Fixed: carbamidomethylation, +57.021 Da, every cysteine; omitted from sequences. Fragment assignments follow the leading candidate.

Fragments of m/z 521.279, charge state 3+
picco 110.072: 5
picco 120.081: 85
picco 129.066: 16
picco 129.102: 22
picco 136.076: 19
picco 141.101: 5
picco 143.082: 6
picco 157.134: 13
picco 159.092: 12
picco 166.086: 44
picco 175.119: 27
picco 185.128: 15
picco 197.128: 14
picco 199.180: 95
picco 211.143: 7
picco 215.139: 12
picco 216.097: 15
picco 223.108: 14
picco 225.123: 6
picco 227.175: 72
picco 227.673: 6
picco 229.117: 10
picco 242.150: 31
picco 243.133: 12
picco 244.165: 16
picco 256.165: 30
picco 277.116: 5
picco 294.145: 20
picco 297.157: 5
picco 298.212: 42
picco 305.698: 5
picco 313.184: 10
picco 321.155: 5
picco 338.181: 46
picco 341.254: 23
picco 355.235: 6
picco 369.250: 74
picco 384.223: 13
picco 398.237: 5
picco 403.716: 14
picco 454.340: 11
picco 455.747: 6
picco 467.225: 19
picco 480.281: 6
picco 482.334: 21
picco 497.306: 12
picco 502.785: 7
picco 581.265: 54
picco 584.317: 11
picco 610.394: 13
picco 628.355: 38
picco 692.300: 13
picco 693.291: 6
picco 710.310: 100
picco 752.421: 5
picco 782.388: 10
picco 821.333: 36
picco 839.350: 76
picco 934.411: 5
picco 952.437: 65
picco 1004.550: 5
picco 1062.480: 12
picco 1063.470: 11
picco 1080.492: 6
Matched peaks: {"136.076": "imm. Y", "143.082": "int. AA", "157.134": "int. LA-CO", "175.119": "y1", "185.128": "int. LA", "199.180": "a2", "215.139": "int. LE-CO", "225.123": "int. LE-H2O", "227.175": "b2", "242.150": "int. IQ", "243.133": "int. LE", "256.165": "int. LAA", "298.212": "b3", "313.184": "int. AIQ", "321.155": "y2-NH3", "338.181": "y2", "341.254": "a4", "355.235": "int. IQL", "369.250": "b4", "384.223": "int. AAIQ", "454.340": "a5", "467.225": "y3", "482.334": "b5", "581.265": "y4", "610.394": "b6", "692.300": "y5-H2O", "693.291": "y5-NH3", "710.310": "y5", "821.333": "y6-H2O", "839.350": "y6", "952.437": "y7", "1062.480": "y8-H2O", "1063.470": "y8-NH3", "1080.492": "y8"}
Peptide: LLAAIQLEENEYR
Reliability: 0.99
Calculated mass: 1560.8148 Da | Backbone bonds with an ion: 11 of 12 | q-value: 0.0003 | Source protein: Myosin motor domain-containing protein (NEMVEDRAFT_v1g60683, A7RUF8) | Protein positions: 27-39 | Species: Nematostella vectensis | Residues the ladder does not order: none

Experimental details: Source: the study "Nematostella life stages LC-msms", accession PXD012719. The material is from Nematostella vectensis. Digest: trypsin. Instrument used: Q Exactive. Peaks come from MaxQuant's processed lists, in which most multiply charged fragments are given as 1+.